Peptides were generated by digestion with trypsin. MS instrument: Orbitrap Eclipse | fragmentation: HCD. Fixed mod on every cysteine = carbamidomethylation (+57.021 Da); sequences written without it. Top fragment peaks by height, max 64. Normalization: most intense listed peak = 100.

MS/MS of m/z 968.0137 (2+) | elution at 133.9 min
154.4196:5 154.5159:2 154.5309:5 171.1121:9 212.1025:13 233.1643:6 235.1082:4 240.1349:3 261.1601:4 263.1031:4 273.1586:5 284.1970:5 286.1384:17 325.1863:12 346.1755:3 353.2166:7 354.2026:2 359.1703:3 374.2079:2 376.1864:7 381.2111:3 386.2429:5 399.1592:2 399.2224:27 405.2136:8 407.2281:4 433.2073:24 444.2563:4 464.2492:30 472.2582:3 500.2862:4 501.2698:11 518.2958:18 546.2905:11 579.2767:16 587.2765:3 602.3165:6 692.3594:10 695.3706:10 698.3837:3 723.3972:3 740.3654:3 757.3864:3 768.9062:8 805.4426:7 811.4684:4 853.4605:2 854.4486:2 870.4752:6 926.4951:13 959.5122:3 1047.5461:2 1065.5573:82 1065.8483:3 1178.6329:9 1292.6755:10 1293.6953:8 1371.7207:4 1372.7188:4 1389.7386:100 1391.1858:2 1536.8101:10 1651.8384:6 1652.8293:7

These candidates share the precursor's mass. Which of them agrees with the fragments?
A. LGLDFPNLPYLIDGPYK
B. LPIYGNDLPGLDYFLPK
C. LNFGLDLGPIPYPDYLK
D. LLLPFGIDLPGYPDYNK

Answer A: LGLDFPNLPYLIDGPYK. Ion types: b and y; matched: 19 for A, 0 for B, 1 for C and 1 for D.

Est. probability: 99%
Matched peaks: 407.2281 -> y3+; 464.2492 -> y4+; 579.2767 -> y5+; 692.3594 -> y6+; 805.4426 -> y7+; 1065.5573 -> y9+; 1178.6329 -> y10+; 1292.6755 -> y11+; 1389.7386 -> y12+; 695.3706 -> y12++; 1536.8101 -> y13+; 768.9062 -> y13++; 1651.8384 -> y14+; 171.1121 -> b2+; 284.1970 -> b3+; 399.2224 -> b4+; 546.2905 -> b5+; 757.3864 -> b7+; 870.4752 -> b8+; 1047.5461 -> y9-H2O+; 1371.7207 -> y12-H2O+; 1372.7188 -> y12-NH3+; 381.2111 -> b4-H2O+; 740.3654 -> b7-NH3+; 518.2958 -> a5+; 212.1025 -> PN internal; 235.1082 -> DF-CO internal; 263.1031 -> DF internal; 286.1384 -> GLD internal; 325.1863 -> PNL internal; 359.1703 -> FPN internal; 374.2079 -> LPY internal; 376.1864 -> LDF internal; 433.2073 -> GLDF internal; 602.3165 -> PYLID internal; 698.3837 -> PNLPYL internal; 1652.8293 -> y14+ isotope